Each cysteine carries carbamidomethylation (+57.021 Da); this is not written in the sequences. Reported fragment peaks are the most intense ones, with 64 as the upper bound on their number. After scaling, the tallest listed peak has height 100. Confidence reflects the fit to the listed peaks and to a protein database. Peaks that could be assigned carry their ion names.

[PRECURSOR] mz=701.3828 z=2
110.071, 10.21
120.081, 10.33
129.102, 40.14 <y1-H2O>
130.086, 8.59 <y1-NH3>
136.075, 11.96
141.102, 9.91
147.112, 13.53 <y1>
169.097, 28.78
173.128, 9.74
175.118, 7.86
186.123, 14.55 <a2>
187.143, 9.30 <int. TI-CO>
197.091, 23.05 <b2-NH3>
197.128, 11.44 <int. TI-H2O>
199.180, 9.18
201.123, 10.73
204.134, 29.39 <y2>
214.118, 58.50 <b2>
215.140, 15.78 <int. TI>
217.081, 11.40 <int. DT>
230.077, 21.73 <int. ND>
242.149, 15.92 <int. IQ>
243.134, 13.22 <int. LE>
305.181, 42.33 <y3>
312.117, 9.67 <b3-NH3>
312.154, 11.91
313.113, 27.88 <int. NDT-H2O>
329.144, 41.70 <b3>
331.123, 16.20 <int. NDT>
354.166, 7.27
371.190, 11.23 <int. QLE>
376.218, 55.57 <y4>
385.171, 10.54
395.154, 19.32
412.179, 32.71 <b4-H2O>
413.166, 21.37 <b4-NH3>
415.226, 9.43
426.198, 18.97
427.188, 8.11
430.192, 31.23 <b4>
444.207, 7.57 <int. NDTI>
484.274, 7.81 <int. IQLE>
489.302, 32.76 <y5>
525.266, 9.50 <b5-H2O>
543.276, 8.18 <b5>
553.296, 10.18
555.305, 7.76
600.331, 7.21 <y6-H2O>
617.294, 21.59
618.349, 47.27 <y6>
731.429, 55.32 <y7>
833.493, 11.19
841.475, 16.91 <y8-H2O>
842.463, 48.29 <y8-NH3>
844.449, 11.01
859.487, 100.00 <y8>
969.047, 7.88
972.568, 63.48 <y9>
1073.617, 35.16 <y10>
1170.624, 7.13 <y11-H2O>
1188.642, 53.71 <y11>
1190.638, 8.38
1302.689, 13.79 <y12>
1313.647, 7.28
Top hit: VNDTIQLEIATGK - 0.99
Modifications: none
Chemical formula: C60H104N16O22
Calculated monoisotopic mass: 1400.7511 Da
Mass error: -0.0 ppm
Matched intensity: 80%
Bonds covered: 12 of 12
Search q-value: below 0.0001

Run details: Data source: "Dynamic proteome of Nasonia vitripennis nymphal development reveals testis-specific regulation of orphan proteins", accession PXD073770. The sample is from Nasonia vitripennis. Digestion of the proteins employed trypsin. Instrument of acquisition: Q Exactive HF.